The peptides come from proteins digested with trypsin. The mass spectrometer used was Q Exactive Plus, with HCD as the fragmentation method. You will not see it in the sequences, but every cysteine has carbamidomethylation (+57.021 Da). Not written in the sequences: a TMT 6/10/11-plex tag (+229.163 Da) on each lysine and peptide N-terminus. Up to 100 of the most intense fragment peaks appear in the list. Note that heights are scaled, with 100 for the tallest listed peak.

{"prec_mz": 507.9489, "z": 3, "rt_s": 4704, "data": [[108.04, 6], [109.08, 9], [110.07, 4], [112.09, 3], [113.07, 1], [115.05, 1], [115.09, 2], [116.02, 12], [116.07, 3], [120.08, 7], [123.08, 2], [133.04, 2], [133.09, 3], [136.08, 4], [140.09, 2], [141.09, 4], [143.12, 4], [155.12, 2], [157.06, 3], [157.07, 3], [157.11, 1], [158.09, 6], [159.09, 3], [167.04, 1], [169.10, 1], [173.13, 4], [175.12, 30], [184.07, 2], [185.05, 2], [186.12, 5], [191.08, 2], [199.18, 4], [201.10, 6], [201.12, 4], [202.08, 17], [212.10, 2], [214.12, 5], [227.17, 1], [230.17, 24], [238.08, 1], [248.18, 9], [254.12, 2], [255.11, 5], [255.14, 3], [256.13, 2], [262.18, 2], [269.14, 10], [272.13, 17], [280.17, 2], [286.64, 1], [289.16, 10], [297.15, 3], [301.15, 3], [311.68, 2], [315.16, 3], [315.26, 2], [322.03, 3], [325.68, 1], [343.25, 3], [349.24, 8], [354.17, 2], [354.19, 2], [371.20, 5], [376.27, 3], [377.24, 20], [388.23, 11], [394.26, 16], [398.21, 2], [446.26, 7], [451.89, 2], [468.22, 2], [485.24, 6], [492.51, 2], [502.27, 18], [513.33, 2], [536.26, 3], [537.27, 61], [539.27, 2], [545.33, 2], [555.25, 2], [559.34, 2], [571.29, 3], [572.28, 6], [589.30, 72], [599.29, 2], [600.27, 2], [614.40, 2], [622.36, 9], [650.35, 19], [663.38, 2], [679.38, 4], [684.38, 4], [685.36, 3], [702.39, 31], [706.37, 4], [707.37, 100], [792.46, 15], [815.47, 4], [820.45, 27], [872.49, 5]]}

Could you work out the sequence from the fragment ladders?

The neutral mass of the precursor (m/z 507.9489, 3+) is 1520.825 Da.

The y series is read from the C-terminus and starts from water plus a proton (19.018):
y1 175.12: +156.10 = R
y2 289.16: +114.04 = N
y3 388.23: +99.07 = V
y4 502.27: +114.04 = N
y5 589.30: +87.03 = S
y6 702.39: +113.09 = L/I
y7 815.47: +113.08 = L/I
y8 872.49: +57.02 = G
What is left from the last y ion to MH+: 649.34 = an unassigned stretch

b ions: N-terminus first, starting mass one proton (1.007):
b1 377.24: +376.23 = F with the terminal +229.16
b2 537.27: +160.03 = C(+57.02)
b3 650.35: +113.08 = L/I
b4 707.37: +57.02 = G
b5 820.45: +113.08 = L/I

Spectrum assigned to FCLGLLSNVNR (calc. 1520.834 Da). Note that the steps do not separate L from I.

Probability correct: 99%
Fragment annotation:
* 175.12 = y_1
* 289.16 = y_2
* 388.23 = y_3
* 502.27 = y_4
* 589.30 = y_5
* 702.39 = y_6
* 815.47 = y_7
* 872.49 = y_8
* 377.24 = b_1
* 537.27 = b_2
* 650.35 = b_3
* 707.37 = b_4
* 820.45 = b_5
* 157.11 = y_1-H2O
* 158.09 = y_1-NH3
* 272.13 = y_2-NH3
* 371.20 = y_3-NH3
* 485.24 = y_4-NH3
* 571.29 = y_5-H2O
* 572.28 = y_5-NH3
* 286.64 = y_5-NH3 2+
* 684.38 = y_6-H2O
* 685.36 = y_6-NH3
* 349.24 = a_1
* 622.36 = a_3
* 679.38 = a_4
* 792.46 = a_5
* 173.13 = internal LS-CO
* 184.07 = internal SN-H2O
* 186.12 = internal NV-CO
* 199.18 = internal LL-CO
* 201.12 = internal LS
* 202.08 = internal SN
* 214.12 = internal NV
* 227.17 = internal LL
* 297.15 = internal LSN-H2O
* 301.15 = internal SNV
* 315.16 = internal LSN
* 112.09 = imm(R-NH3)
* 120.08 = imm(F)
* 133.04 = imm(C(cam))
* 230.17 = tag ion